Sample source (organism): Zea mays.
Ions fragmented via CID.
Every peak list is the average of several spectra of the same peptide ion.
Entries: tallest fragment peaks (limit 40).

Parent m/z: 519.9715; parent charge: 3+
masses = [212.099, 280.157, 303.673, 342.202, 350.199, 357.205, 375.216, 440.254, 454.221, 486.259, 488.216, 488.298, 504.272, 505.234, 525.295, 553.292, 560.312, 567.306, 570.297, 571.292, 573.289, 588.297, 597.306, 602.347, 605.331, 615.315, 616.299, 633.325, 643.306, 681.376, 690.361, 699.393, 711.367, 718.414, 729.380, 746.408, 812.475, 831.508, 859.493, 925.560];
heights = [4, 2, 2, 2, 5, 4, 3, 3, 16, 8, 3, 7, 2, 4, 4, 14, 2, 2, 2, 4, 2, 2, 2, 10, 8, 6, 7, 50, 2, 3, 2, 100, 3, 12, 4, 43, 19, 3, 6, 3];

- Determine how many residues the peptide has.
  Residue count: 14.

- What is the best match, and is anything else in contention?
  KNSVGFILPNLEVK (secure, 99%)

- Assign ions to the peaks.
  internal-PN (212.099), internal-LEV (342.202), y6^2+ (350.199), y3-H2O (357.205), y3 (375.216), internal-PNLE (454.221), b5 (486.259), y4 (488.298), internal-PNLEV (553.292), y5 (602.347), a6 (605.331), b6-H2O (615.315), b6-NH3 (616.299), b6 (633.325), y6-H2O (681.376), y6 (699.393), a7 (718.414), b7-NH3 (729.380), b7 (746.408), y7 (812.475), b8 (859.493), y8 (925.560)

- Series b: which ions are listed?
  b5, b6, b7 and b8.

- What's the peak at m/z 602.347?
  m/z 602.347 = y5; the last 5 residues (NLEVK), charge 1+.

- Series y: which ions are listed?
  y3, y4, y5, y6, y7 and y8.